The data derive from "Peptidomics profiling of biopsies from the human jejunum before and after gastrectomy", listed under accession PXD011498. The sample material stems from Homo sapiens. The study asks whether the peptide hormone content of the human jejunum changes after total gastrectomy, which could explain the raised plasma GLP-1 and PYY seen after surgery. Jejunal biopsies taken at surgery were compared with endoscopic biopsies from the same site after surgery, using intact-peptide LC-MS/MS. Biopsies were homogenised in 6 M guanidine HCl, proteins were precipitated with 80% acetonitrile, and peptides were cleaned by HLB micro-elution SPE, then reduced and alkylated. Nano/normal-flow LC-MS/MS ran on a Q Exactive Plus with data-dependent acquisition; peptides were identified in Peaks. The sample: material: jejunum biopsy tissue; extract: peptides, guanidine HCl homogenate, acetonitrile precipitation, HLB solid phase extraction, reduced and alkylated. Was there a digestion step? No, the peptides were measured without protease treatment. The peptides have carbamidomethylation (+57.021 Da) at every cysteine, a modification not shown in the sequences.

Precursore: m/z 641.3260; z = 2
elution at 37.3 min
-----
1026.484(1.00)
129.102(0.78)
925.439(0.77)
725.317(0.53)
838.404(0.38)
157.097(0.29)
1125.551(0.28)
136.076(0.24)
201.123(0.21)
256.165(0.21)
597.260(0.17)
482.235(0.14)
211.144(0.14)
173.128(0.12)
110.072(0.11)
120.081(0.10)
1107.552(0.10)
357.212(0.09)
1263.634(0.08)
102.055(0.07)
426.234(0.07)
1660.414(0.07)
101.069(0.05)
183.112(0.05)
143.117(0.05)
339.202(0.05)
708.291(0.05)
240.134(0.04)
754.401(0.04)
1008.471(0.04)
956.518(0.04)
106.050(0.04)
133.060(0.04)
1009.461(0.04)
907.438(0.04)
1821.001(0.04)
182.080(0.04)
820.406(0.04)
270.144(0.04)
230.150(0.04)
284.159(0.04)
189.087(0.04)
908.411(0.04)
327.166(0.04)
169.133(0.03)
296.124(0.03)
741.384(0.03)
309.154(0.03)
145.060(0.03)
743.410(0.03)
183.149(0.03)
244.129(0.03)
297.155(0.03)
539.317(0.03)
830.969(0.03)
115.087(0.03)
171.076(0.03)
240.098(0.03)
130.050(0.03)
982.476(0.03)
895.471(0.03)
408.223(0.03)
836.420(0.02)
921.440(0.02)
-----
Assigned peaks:
106.05 y1
482.24 y4
597.26 y5
725.32 y6
838.40 y7
925.44 y8
1026.48 y9
1125.55 y10
157.10 b2
256.17 b3
357.21 b4
956.52 b9
145.06 y2-H2O
708.29 y6-NH3
908.41 y8-NH3
1008.47 y9-H2O
1009.46 y9-NH3
339.20 b4-H2O
426.23 b5-H2O
539.32 b6-H2O
129.10 a2
171.08 int. TS-H2O
173.13 int. VT-CO
183.11 int. VT-H2O
189.09 int. TS
201.12 int. VT
136.08 immonium Y
Interpretation: GVVTSIQDRYGS - 99%
Molecular formula: C54H88N16O20